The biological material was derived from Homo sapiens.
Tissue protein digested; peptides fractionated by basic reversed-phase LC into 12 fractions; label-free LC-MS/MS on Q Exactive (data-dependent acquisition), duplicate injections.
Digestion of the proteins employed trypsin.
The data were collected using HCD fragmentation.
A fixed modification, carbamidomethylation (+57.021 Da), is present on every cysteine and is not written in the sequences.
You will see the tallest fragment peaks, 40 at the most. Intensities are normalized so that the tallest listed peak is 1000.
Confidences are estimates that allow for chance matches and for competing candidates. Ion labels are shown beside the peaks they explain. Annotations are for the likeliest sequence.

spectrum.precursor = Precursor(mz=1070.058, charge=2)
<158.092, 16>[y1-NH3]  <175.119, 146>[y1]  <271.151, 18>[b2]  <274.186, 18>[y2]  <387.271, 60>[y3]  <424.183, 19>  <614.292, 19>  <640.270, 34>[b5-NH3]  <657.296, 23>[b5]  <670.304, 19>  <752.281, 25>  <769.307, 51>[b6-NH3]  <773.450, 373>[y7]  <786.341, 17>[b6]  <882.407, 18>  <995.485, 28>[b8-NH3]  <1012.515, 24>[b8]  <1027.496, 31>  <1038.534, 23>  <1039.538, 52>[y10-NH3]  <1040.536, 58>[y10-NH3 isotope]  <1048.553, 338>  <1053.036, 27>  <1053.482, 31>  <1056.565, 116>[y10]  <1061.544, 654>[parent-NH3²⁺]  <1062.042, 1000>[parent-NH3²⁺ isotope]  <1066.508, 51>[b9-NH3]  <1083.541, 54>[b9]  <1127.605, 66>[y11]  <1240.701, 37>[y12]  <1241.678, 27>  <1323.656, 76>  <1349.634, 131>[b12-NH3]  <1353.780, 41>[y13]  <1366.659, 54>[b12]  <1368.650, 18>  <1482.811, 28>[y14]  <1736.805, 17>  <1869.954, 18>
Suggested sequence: (carb)-AREQEELLAPADGTVELVR - 0.99
Calculated monoisotopic mass: 2138.0968 Da | Matched intensity: 82% | Bond coverage: 10 of 18 | Taxon: Homo sapiens | Measured neutral mass: 2138.101 Da